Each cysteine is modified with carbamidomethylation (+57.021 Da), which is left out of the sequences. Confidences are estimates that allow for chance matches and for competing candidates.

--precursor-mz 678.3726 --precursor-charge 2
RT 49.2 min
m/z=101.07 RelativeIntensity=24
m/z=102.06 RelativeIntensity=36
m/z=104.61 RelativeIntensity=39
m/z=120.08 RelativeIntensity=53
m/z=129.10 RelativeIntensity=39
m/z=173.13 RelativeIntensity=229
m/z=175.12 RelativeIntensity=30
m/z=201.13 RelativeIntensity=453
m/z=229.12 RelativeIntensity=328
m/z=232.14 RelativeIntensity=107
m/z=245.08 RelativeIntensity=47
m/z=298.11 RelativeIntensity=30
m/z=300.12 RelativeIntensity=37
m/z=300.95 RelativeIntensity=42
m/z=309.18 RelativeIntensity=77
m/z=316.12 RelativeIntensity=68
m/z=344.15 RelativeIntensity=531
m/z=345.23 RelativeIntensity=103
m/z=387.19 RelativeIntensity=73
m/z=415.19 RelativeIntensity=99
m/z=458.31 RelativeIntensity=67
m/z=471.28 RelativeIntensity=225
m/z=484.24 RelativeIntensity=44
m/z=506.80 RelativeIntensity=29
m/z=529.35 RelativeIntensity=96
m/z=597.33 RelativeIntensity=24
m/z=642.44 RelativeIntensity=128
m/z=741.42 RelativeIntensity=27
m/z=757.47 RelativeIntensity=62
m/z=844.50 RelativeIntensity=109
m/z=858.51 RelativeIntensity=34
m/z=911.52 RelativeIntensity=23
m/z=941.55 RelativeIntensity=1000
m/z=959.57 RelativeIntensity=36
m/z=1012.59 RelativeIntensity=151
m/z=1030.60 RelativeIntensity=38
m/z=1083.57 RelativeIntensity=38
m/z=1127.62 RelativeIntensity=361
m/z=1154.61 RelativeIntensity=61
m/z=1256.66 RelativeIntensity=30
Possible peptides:
- VEDAPSDLAIIGR [very high]
Chemical formula: C58H98N16O21
Monoisotopic mass: 1354.7092 Da
Intensity explained: 85%
Protein match: UTP--glucose-1-phosphate uridylyltransferase (galU, A0AAW9JYQ2)
Position in protein: 194-206
Protein's organism: Carnobacterium maltaromaticum
Peak identities: 941.55 [y9]; 344.15 [b3]; 201.13 [a2]; 1127.62 [y11]; 229.12 [b2]; 471.28 [y9++]; 1012.59 [y10]; 642.44 [y6]; 844.50 [y8]; 232.14 [y2]; 345.23 [y3]; 415.19 [b4]; 529.35 [y5]; 387.19 [a4]; 316.12 [internal-EDA]; 458.31 [y4]; 757.47 [y7]; 245.08 [internal-ED]; 484.24 [internal-PSDLA]; 300.12 [internal-PSD]; 102.06 [immonium E]; 1256.66 [y12]; 175.12 [y1]; 298.11 [internal-EDA-H2O]; 506.80 [y10++]; 597.33 [internal-PSDLAI]

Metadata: Digestion was done with trypsin. The spectra come from Q Exactive HF-X, and fragmentation was by HCD.